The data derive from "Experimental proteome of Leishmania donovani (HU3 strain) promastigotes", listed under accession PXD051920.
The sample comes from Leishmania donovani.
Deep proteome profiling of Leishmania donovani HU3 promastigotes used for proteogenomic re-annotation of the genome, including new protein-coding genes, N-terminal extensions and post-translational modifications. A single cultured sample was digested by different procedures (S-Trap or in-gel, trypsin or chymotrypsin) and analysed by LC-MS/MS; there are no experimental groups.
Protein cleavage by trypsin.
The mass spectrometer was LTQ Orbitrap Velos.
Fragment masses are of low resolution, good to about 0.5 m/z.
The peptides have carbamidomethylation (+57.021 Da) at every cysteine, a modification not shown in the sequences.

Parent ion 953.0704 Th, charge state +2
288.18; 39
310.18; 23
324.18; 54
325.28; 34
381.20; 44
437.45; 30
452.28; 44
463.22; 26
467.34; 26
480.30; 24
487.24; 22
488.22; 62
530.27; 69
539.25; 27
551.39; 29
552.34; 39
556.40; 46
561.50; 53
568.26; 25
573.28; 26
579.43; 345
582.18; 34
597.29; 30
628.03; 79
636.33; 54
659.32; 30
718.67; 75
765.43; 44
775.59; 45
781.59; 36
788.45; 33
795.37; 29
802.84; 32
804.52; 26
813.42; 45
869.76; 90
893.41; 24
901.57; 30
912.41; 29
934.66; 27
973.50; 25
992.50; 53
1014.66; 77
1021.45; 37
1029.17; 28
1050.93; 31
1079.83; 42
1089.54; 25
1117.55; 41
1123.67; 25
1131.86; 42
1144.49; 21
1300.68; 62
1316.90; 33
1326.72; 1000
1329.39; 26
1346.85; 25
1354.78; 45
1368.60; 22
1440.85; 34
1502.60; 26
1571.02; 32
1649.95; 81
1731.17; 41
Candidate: GVVPLIPVDNIATGALSIR [secure, 99%]
Matched intensity: 48%; Bond coverage: 8 of 18; Protein: Nucleoside_2-deoxyribosyltransferase_putative/Pfa m:PF05014 (LDBPK_231980, E9BGL2); Location: 35-53; Observed mass: 1904.126 Da
Peak identities:
288.18; 39 = y2
310.18; 23 = unassigned
324.18; 54 = unassigned
325.28; 34 = unassigned
381.20; 44 = unassigned
437.45; 30 = unassigned
452.28; 44 = unassigned
463.22; 26 = unassigned
467.34; 26 = unassigned
480.30; 24 = unassigned
487.24; 22 = unassigned
488.22; 62 = y4
530.27; 69 = unassigned
539.25; 27 = unassigned
551.39; 29 = a6
552.34; 39 = unassigned
556.40; 46 = unassigned
561.50; 53 = b6-18
568.26; 25 = unassigned
573.28; 26 = unassigned
579.43; 345 = b6
582.18; 34 = unassigned
597.29; 30 = unassigned
628.03; 79 = unassigned
636.33; 54 = unassigned
659.32; 30 = unassigned
718.67; 75 = unassigned
765.43; 44 = unassigned
775.59; 45 = b8
781.59; 36 = unassigned
788.45; 33 = y8
795.37; 29 = unassigned
802.84; 32 = unassigned
804.52; 26 = unassigned
813.42; 45 = unassigned
869.76; 90 = unassigned
893.41; 24 = unassigned
901.57; 30 = y9
912.41; 29 = unassigned
934.66; 27 = unassigned
973.50; 25 = unassigned
992.50; 53 = unassigned
1014.66; 77 = unassigned
1021.45; 37 = unassigned
1029.17; 28 = unassigned
1050.93; 31 = unassigned
1079.83; 42 = unassigned
1089.54; 25 = unassigned
1117.55; 41 = b11
1123.67; 25 = unassigned
1131.86; 42 = unassigned
1144.49; 21 = unassigned
1300.68; 62 = unassigned
1316.90; 33 = unassigned
1326.72; 1000 = y13
1329.39; 26 = unassigned
1346.85; 25 = b14
1354.78; 45 = unassigned
1368.60; 22 = unassigned
1440.85; 34 = unassigned
1502.60; 26 = unassigned
1571.02; 32 = unassigned
1649.95; 81 = y16
1731.17; 41 = unassigned